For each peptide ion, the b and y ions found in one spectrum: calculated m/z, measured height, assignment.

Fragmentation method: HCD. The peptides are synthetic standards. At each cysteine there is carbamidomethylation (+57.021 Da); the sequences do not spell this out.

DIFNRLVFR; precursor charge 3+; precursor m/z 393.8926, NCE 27
175.119 / 3 [y1]
229.118 / 3 [b2]
322.187 / 2 [y2]
402.746 / 9 [y6^2]
421.256 / 2 [y3]
476.280 / 100 [y7^2]
532.822 / 1 [y8^2]
534.340 / 2 [y4]

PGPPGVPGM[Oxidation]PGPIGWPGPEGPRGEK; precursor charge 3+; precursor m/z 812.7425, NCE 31
147.113 / 10 [y1]
155.081 / 40 [b2]
252.134 / 11 [b3]
349.187 / 4 [b4]
406.208 / 8 [b5]
435.227 / 10 [y8^2]
463.738 / 9 [y9^2]
505.277 / 56 [b6]
512.265 / 49 [y10^2]
586.331 / 4 [y5]
602.330 / 5 [b7]
605.304 / 4 [y11^2]
643.352 / 21 [y6]
659.351 / 6 [b8]
738.883 / 3 [y14^2]
772.395 / 5 [y7]
806.387 / 18 [b9]
815.920 / 9 [y16^2]
869.448 / 14 [y8]
926.469 / 22 [y9]
960.461 / 8 [b11]
966.475 / 12 [y19^2]
1023.522 / 100 [y10]
1057.514 / 4 [b12]
1170.598 / 6 [b13]
1209.601 / 6 [y11]
1227.619 / 3 [b14]
1266.623 / 18 [y12]
1379.707 / 3 [y13]
1476.759 / 3 [y14]
1630.834 / 5 [y16]

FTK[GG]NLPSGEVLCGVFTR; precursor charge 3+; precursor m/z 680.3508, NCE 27
175.119 / 6 [y1]
249.123 / 5 [b2]
276.167 / 6 [y2]
370.181 / 6 [y6^2]
423.235 / 17 [y3]
426.723 / 11 [y7^2]
522.303 / 6 [y4]
544.772 / 17 [b9^2]
579.325 / 57 [y5]
594.306 / 14 [b10^2]
661.332 / 29 [y12^2]
718.388 / 34 [b5]
739.356 / 100 [y6]
852.440 / 75 [y7]
951.508 / 18 [y8]
1088.537 / 28 [b9]
1137.572 / 5 [y10]
1187.605 / 15 [b10]
1224.604 / 6 [y11]

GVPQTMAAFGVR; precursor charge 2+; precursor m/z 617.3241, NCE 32
157.097 / 3 [b2]
175.119 / 6 [y1]
331.209 / 6 [y3]
478.277 / 10 [y4]
483.256 / 1 [b5]
490.753 / 2 [y9^2]
539.279 / 100 [y10^2]
549.314 / 16 [y5]
620.352 / 25 [y6]
751.392 / 28 [y7]
852.440 / 88 [y8]
980.498 / 17 [y9]
1077.551 / 14 [y10]

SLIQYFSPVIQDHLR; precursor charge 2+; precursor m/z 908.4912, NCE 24
175.119 / 14 [y1]
201.123 / 22 [b2]
288.203 / 9 [y2]
314.207 / 24 [b3]
425.262 / 11 [y3]
442.266 / 27 [b4]
540.289 / 8 [y4]
605.329 / 27 [b5]
606.330 / 7 [y10^2]
668.347 / 20 [y5]
751.891 / 22 [y12^2]
752.398 / 51 [b6]
781.432 / 19 [y6]
808.433 / 29 [y13^2]
839.430 / 21 [b7]
977.553 / 96 [y8]
1035.551 / 7 [b9]
1064.585 / 79 [y9]
1148.635 / 8 [b10]
1211.653 / 100 [y10]
1374.716 / 38 [y11]
1502.775 / 17 [y12]

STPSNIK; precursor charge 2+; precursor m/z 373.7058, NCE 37
147.113 / 58 [y1]
189.087 / 44 [b2]
260.197 / 40 [y2]
279.666 / 37 [y5^2]
374.240 / 29 [y3]
461.272 / 100 [y4]
558.325 / 58 [y5]

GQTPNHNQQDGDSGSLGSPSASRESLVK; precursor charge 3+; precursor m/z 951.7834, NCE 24
781.413 / 100 [y16^2]
867.437 / 50 [y18^2]
1073.595 / 50 [y10]

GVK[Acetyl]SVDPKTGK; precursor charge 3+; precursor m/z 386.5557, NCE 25
147.113 / 2 [y1]
157.097 / 7 [b2]
204.134 / 2 [y2]
257.155 / 4 [b5^2]
265.668 / 100 [y5^2]
305.182 / 12 [y3]
323.182 / 2 [y6^2]
327.203 / 16 [b3]
414.235 / 4 [b4]
416.232 / 10 [y8^2]
433.277 / 9 [y4]
501.285 / 32 [y9^2]
513.303 / 1 [b5]
530.330 / 23 [y5]
628.330 / 3 [b6]
645.357 / 9 [y6]
744.425 / 5 [y7]
831.457 / 5 [y8]

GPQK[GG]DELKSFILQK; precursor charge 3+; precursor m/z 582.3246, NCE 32
147.113 / 83 [y1]
155.081 / 33 [b2]
275.171 / 33 [y2]
283.140 / 14 [b3]
388.255 / 43 [y3]
432.271 / 14 [y7^2]
488.813 / 21 [y8^2]
501.340 / 18 [y4]
525.278 / 17 [b4]
549.283 / 12 [b9^2]
553.334 / 11 [y9^2]
610.848 / 29 [y10^2]
622.817 / 23 [b10^2]
640.305 / 15 [b5]
648.408 / 25 [y5]
679.359 / 27 [b11^2]
731.917 / 53 [y11^2]
735.440 / 100 [y6]
735.901 / 7 [b12^2]
769.348 / 29 [b6]
795.946 / 39 [y12^2]
863.535 / 22 [y7]
882.432 / 44 [b7]

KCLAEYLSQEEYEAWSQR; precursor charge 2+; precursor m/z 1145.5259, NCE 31
175.119 / 29 [y1]
289.133 / 43 [b2]
303.178 / 14 [y2]
390.210 / 74 [y3]
402.217 / 31 [b3]
473.254 / 36 [b4]
576.289 / 43 [y4]
602.297 / 57 [b5]
647.326 / 69 [y5]
765.360 / 52 [b6]
776.369 / 33 [y6]
878.444 / 74 [b7]
939.432 / 48 [y7]
965.476 / 19 [b8]
1068.474 / 36 [y8]
1093.535 / 12 [b9]
1197.517 / 45 [y9]
1222.577 / 12 [b10]
1325.576 / 36 [y10]
1351.620 / 7 [b11]
1412.608 / 100 [y11]
1525.692 / 40 [y12]
1688.755 / 14 [y13]
1817.798 / 7 [y14]

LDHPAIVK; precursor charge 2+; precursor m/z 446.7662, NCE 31
147.113 / 47 [y1]
229.118 / 6 [b2]
246.181 / 24 [y2]
264.181 / 3 [y5^2]
267.637 / 2 [b5^2]
332.711 / 56 [y6^2]
359.265 / 9 [y3]
366.177 / 48 [b3]
390.224 / 19 [y7^2]
430.302 / 10 [y4]
463.230 / 3 [b4]
527.355 / 100 [y5]
534.267 / 41 [b5]
647.351 / 35 [b6]
664.414 / 14 [y6]
746.420 / 6 [b7]
779.441 / 12 [y7]

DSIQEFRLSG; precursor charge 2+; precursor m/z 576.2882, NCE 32
163.071 / 8 [y2]
203.066 / 11 [b2]
276.155 / 1 [y3]
316.150 / 5 [b3]
418.717 / 2 [y7^2]
432.257 / 10 [y4]
438.714 / 2 [b7^2]
444.209 / 2 [b4]
573.251 / 2 [b5]
579.325 / 40 [y5]
708.367 / 66 [y6]
836.426 / 100 [y7]
876.421 / 8 [b7]
949.510 / 11 [y8]
989.505 / 3 [b8]